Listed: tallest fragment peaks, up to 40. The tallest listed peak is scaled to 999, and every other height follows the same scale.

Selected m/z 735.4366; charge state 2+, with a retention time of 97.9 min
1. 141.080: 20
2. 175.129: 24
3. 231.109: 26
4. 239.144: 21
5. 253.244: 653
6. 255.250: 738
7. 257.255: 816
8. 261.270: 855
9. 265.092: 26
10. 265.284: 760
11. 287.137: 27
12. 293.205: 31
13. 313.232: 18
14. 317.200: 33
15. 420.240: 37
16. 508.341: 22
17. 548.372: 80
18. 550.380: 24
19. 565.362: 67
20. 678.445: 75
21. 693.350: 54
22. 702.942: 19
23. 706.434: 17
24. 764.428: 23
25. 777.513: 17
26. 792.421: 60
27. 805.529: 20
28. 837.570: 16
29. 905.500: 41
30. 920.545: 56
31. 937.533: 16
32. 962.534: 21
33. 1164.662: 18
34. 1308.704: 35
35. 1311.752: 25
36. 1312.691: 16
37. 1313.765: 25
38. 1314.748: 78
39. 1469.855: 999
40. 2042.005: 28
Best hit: (+304.21)-DLC(+57.02)VIGGK(+304.21)
Estimated confidence: very likely
Alternative assignments: none found
Molecular formula: C52[13C]14H114N12[15N]4O18S; Backbone bonds with an ion: 6 of 7; Order not fixed by the main ion series: G7-K8
Peaks accounted for:
mz,ion
420.24,b1
508.34,y2
565.36,y3
678.45,y4
693.35,b3
764.43,a4
777.51,y5
792.42,b4
905.50,b5
937.53,y6
962.53,b6
1469.86,precursor

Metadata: Source organism: Cricetulus griseus. Recorded for this sample: run type: fraction series; strain: CHO-K1 GS; material: cells; extract: tryptic peptides, high pH reversed-phase fraction; fraction: fraction 3. Protein cleavage by trypsin. The instrument in this experiment was timsTOF Pro.